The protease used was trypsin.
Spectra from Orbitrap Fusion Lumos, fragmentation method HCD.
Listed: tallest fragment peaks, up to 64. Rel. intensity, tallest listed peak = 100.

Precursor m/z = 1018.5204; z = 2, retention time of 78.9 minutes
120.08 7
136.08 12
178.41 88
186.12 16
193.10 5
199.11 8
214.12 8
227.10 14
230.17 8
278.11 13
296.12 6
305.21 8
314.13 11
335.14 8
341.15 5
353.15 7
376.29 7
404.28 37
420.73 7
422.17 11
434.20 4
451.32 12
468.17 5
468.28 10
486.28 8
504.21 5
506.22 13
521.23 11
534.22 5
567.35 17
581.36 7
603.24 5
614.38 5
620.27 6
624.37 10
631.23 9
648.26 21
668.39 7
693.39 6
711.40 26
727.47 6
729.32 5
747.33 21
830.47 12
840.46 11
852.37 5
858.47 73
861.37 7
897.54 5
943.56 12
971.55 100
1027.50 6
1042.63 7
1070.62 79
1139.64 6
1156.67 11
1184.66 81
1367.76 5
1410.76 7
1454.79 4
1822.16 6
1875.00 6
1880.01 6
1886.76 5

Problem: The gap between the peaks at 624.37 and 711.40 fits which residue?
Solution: With a residue mass of 87.03, serine (S) matches the gap of 87.03.

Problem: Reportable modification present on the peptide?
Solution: Yes, it is modified: a TMTpro tag on the N-terminus.

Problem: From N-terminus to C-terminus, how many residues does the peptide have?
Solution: It contains 16 residues.

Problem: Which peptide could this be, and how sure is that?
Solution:
1) (tmtpro)-VYGSFLVNPESGYNVS: 99%

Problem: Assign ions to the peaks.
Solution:
120.08  imm. F
136.08  imm. Y
186.12  int VN-CO
199.11  int PE-CO
214.12  int VN
227.10  int PE
278.11  int YN
296.12  int PES-H2O
305.21  whole tag
314.13  int PES
335.14  int GYN
341.15  int NPE
376.29  a_1
404.28  b_1
422.17  int SGYN
434.20  int GYNV
521.23  y_5-H2O
534.22  int PESGY
567.35  b_2
624.37  b_3
648.26  int PESGYN
693.39  b_4-H2O
711.40  b_4
830.47  a_5
840.46  b_5-H2O
852.37  y_8
858.47  b_5
943.56  a_6
971.55  b_6
1042.63  a_7
1070.62  b_7
1156.67  a_8
1184.66  b_8
1410.76  b_10

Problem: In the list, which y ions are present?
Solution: y8.

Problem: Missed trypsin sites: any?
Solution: It has none.

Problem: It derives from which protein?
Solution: Actin-related protein 2/3 complex subunit 2 (ARPC2, O15144), residues 79 to 94.